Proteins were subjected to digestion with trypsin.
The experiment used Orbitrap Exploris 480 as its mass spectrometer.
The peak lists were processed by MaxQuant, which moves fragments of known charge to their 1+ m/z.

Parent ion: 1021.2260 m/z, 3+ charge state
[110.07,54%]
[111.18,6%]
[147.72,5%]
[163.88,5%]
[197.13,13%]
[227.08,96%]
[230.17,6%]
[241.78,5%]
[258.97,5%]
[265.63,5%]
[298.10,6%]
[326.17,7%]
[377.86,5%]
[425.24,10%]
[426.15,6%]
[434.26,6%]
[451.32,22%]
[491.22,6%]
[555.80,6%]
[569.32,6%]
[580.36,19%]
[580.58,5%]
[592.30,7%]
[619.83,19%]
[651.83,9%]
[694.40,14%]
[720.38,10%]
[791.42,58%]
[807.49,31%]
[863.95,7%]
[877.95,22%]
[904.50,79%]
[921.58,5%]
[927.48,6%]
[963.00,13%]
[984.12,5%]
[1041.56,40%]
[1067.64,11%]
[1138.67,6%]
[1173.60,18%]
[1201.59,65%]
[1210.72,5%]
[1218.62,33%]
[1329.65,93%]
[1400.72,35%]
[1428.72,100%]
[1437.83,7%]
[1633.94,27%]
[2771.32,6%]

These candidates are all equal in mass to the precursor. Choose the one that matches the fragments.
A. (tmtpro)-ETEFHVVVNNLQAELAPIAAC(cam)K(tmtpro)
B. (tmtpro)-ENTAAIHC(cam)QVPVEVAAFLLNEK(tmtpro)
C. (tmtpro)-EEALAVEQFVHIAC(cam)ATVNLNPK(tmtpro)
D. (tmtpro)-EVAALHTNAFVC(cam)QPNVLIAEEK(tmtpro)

Option B, (tmtpro)-ENTAAIHC(cam)QVPVEVAAFLLNEK(tmtpro).

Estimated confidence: very high
What each peak is: 1428.72 is b10 | 1329.65 is b9 | 904.50 is b6 | 1201.59 is b8 | 791.42 is b5 | 110.07 is imm H | 1041.56 is b7 | 1400.72 is a10 | 807.49 is y4 | 1633.94 is y12 | 451.32 is y1 | 580.36 is y2 | 1173.60 is a8 | 694.40 is y3 | 197.13 is int VP | 1067.64 is y6 | 720.38 is b4 | 425.24 is int VPVE | 592.30 is b8-18(2+) | 1437.83 is y10 | 326.17 is int PVE | 1138.67 is y7 | 434.26 is b1 | 426.15 is int HC(cam)Q | 298.10 is int HC(cam)